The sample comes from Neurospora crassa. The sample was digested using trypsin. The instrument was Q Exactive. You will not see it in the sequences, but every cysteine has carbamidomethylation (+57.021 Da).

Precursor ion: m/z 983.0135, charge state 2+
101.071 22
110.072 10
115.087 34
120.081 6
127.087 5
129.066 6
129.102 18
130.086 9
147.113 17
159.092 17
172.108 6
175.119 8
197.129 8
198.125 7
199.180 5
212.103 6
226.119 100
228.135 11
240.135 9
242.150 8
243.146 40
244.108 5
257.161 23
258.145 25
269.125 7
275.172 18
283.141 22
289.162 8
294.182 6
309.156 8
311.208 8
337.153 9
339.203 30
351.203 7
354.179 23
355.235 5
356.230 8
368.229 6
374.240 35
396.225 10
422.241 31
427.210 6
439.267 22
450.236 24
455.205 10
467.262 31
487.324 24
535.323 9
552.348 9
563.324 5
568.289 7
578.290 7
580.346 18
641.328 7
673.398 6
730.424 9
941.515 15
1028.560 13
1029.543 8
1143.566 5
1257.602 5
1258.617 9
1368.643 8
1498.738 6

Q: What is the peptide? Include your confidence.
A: AGPQLLQNDSPNGWIVQK, confident, 99%

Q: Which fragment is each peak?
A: 226.119: b3; 374.240: y3; 467.262: b5; 339.203: internal PQL; 258.145: y2-NH3; 487.324: y4; 450.236: b5-NH3; 257.161: y2-H2O; 354.179: b4; 283.141: internal GPQ; 101.071: a2; 439.267: a5; 129.102: y1-H2O; 275.172: y2; 580.346: b6; 147.113: y1; 159.092: imm W; 941.515: y8; 1028.560: y9; 228.135: internal VQ; 396.225: internal GPQL; 455.205: internal PNGW; 337.153: b4-NH3; 730.424: y6; 130.086: y1-NH3; 552.348: a6; 242.150: internal QL; 1368.643: y12-NH3; 356.230: y3-H2O; 568.289: internal PNGWI; 269.125: internal PNG; 198.125: a3; 212.103: internal PN; 673.398: y5; 129.066: b2; 244.108: internal GW; 355.235: internal QLL; 563.324: b6-NH3

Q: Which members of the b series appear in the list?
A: b2, b3, b4, b5 and b6.

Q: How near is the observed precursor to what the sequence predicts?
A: The calculated m/z is 983.0131, so the error is +0.4 ppm.

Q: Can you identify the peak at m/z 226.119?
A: m/z 226.119 is labelled b3, which refers to the first 3 residues (AGP), charge 1+.